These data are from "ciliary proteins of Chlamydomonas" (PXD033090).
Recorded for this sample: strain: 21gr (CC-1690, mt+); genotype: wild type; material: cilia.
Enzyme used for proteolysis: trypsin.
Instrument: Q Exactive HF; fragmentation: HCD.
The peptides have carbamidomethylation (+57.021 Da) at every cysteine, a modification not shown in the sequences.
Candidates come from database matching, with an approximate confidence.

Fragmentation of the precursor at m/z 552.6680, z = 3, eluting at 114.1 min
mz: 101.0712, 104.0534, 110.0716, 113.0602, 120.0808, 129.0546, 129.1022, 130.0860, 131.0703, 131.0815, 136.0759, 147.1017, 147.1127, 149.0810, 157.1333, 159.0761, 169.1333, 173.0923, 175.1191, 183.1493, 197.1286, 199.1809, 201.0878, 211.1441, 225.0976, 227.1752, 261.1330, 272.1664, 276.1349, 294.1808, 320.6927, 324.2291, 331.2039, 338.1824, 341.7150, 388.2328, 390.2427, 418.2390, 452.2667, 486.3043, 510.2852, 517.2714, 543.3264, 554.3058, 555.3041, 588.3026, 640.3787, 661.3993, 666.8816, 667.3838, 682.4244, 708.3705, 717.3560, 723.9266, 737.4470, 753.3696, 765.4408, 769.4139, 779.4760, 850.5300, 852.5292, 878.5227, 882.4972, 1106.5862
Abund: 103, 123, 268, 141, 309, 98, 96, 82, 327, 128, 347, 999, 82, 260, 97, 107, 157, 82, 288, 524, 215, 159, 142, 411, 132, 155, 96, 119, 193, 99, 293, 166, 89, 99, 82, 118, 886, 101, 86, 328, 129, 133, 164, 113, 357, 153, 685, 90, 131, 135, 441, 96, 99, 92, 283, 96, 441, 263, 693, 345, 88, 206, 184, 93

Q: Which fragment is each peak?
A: 110.0716 [immonium H] | 175.1191 [y(1)] | 183.1493 [a(2)] | 211.1441 [b(2)] | 272.1664 [y(5)++] | 320.6927 [y(6)++] | 324.2291 [b(3)] | 338.1824 [internal ISH] | 510.2852 [y(9)++] | 543.3264 [y(5)] | 640.3787 [y(6)] | 661.3993 [internal PLIISH] | 666.8816 [y(12)++] | 667.3838 [y(12)++ M+1] | 769.4139 [y(7)] | 882.4972 [y(8)] | 1106.5862 [y(10)]

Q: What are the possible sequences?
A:
- LPLIISHIEPPLGTR - 99%

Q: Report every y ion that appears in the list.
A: y1, y5, y6, y7, y8, y9, y10 and y12.